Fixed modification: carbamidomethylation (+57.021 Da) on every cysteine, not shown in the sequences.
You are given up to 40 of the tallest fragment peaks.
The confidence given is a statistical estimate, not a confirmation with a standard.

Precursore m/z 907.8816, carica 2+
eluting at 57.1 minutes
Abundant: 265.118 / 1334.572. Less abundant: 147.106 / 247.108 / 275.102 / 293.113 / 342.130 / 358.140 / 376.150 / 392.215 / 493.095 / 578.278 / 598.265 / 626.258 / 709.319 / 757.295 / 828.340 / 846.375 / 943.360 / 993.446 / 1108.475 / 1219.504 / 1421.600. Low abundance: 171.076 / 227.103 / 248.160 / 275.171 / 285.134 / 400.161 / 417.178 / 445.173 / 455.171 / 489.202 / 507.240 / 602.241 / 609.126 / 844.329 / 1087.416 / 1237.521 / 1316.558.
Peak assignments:
248.160 y2
392.215 y4
507.240 y5
578.278 y6
709.319 y7
846.375 y8
993.446 y9
1108.475 y10
1237.521 y11
1334.572 y12
1421.600 y13
293.113 b2
1219.504 y11-18
1316.558 y12-18
275.102 b2-18
376.150 b3-18
265.118 a2
227.103 int. PE
285.134 int. FH
342.130 int. PED
400.161 int. DFH
455.171 int. HMAD
626.258 int. PEDFH
757.295 int. PEDFHM
Likeliest peptide: EYTSPEDFHMADGSTK (0.99)
Theoretical neutral mass: 1813.7465 Da | Bond coverage: 12 of 15 | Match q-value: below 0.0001 | From protein: Serpin domain-containing protein (g.18495, A0A1B6H0X9) | Measured neutral mass: 1813.749 Da

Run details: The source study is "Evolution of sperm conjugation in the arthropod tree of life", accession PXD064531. Recorded for this sample: organism: Cuerna striata; material: spermatostyles (pooled from several males); extract: SDS-PAGE gel slice, in-gel tryptic digest; fraction: gel slice 3. Digest: trypsin. Mass spectrometer used: Orbitrap Fusion Lumos.